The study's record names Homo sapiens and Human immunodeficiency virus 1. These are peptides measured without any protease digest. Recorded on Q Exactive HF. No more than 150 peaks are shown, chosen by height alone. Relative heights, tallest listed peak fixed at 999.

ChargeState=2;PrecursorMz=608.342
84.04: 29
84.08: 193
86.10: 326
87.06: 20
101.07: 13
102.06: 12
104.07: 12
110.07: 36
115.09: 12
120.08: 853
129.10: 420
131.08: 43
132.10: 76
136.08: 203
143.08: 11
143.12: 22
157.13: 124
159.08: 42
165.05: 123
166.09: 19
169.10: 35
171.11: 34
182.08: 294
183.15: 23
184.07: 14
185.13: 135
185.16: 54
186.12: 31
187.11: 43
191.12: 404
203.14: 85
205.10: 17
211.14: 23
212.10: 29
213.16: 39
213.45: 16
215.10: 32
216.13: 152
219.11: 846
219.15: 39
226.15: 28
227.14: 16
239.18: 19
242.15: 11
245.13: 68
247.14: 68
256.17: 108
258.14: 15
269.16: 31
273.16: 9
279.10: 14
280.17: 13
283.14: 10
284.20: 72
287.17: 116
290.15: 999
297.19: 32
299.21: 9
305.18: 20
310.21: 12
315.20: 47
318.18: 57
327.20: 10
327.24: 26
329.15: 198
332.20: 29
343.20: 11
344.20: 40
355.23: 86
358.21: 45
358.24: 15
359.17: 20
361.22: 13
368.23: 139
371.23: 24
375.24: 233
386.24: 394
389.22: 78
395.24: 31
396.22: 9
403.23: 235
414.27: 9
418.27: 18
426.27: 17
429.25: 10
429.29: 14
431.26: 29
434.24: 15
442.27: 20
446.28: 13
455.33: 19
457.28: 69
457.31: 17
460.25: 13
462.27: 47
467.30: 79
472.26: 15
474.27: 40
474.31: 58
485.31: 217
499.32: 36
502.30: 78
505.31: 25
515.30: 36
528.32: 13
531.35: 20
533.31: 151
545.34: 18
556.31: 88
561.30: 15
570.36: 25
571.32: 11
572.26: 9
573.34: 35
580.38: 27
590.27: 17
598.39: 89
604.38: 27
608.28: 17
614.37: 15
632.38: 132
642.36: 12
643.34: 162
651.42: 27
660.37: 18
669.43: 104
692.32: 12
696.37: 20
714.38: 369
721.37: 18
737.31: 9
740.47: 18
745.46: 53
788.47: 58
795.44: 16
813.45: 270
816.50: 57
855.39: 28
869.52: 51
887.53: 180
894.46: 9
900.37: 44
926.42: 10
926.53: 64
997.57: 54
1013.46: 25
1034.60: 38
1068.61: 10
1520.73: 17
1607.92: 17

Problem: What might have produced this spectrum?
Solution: FAALVASKVFY
Confidence in the match: 0.99

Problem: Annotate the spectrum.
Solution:
y1	182.08
y2	329.15
y4	556.31
y5	643.34
y6	714.38
y7	813.45
y8	926.53
y9	997.57
y10	1068.61
b2	219.11
b3	290.15
b4	403.23
b5	502.30
b6	573.34
b7	660.37
b8	788.47
b9	887.53
b10	1034.60
y6-H2O	696.37
y7-H2O	795.44
b7-H2O	642.36
b9-H2O	869.52
a2	191.12
a4	375.24
a5	474.31
a6	545.34
a7	632.38
internal-AA-CO	115.09
internal-AA	143.08
internal-VA-CO	143.12
internal-AL-CO	157.13
internal-VA	171.11
internal-AL	185.13
internal-LV-CO	185.16
internal-LV	213.16
internal-SK	216.13
internal-VF-CO	219.15
internal-VF	247.14
internal-AAL	256.17
internal-VAS	258.14
internal-ASK-H2O	269.16
internal-ALV	284.20
internal-ASK	287.17
internal-SKV-H2O	297.19
internal-SKV	315.20
internal-AALV	355.23
internal-LVAS	371.23
internal-VASK	386.24
internal-SKVF	462.27
immonium K-NH3	84.08
immonium L/I	86.10
immonium F	120.08
immonium Y	136.08
Probably mixed in: SAYDGKDYIAL, charge 2, m/z 608.30; its peaks: y1 132.10, b2 159.08, y2 203.14, b7 737.31, y8 894.46, b8 900.37, b9 1013.46